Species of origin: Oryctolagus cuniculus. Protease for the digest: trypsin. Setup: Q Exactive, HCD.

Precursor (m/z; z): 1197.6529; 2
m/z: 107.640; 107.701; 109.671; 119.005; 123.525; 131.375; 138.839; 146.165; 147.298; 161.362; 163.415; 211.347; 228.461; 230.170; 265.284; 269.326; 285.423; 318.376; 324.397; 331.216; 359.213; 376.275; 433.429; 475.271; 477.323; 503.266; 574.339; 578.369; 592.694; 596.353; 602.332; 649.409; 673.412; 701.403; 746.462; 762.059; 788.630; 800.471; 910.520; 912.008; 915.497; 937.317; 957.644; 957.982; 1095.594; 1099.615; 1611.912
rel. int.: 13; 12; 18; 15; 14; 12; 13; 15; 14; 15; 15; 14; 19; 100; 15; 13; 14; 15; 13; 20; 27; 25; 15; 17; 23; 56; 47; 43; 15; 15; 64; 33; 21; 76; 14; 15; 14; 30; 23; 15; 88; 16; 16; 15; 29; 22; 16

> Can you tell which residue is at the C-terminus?
The residue is lysine (K).

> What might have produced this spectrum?
[TMT6plex]-EGSVVVDLAAEAGGNFATTK[TMT6plex] [99%]

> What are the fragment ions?
230.17: tag ion, 331.22: a(1), 359.21: b(1), 376.28: y(1), 475.27: a(3), 477.32: y(2), 503.27: b(3), 574.34: a(4), 578.37: y(3), 602.33: b(4), 649.41: y(4), 673.41: a(5), 701.40: b(5), 800.47: b(6), 910.52: y(6), 915.50: b(7), 1095.59: y(9), 1099.62: b(9)

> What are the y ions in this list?
y1, y2, y3, y4, y6 and y9.

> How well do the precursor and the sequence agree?
Theoretical m/z 1197.6495; mass error +2.9 ppm.

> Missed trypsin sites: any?
No site was missed.

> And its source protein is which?
NAD(P) transhydrogenase, mitochondrial (NNT, A0A5F9CG18), residues 339 to 358.